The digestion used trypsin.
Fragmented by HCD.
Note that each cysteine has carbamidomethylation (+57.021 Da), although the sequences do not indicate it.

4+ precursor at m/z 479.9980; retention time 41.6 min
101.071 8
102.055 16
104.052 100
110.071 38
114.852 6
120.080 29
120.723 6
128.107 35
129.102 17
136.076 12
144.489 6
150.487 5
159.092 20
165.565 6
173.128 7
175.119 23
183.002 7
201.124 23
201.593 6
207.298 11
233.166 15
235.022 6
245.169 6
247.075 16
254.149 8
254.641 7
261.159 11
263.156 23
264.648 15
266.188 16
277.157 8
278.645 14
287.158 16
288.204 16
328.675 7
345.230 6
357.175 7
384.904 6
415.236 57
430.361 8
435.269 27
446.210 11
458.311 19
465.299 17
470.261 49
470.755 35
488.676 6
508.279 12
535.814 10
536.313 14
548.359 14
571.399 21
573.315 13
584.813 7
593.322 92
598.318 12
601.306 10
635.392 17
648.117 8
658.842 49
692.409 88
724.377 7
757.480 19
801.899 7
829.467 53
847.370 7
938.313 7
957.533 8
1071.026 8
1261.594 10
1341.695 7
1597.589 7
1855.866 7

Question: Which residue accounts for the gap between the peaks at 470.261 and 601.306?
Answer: The distance between the peaks is 131.045, which fits the residue mass of methionine (M), 131.040.

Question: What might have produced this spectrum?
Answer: [Acetyl]-LKGEMMDLQHGSLFLR
Probability: 0.99

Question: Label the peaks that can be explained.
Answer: 175.119 is y1, 288.204 is y2, 435.269 is y3, 548.359 is y4, 635.392 is y5, 692.409 is y6, 829.467 is y7, 415.236 is y7^2, 277.157 is y7^3, 957.533 is y8, 535.814 is y9^2, 593.322 is y10^2, 658.842 is y11^2, 724.377 is y12^2, 470.261 is b4, 601.306 is b5, 847.370 is b7, 470.755 is y8-17^2, 584.813 is y10-17^2, 266.188 is b2-18, 128.107 is a1, 173.128 is int(SL-28), 201.124 is int(SL), 233.166 is int(LF-28), 247.075 is int(MD), 261.159 is int(LF), 357.175 is int(DLQ), 446.210 is int(KGEM), 101.071 is immonium Q, 102.055 is immonium E, 104.052 is immonium M, 110.071 is immonium H, 120.080 is immonium F

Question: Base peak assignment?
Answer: At m/z 104.052 the ion is immonium M, which denotes the immonium ion of methionine.

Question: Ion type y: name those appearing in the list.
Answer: y1, y2, y3, y4, y5, y6, y7, y8, y9, y10, y11 and y12.

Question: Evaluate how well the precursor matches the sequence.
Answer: By calculation the m/z is 479.9985, which means an error of -1.0 ppm.

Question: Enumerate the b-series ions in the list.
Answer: b4, b5 and b7.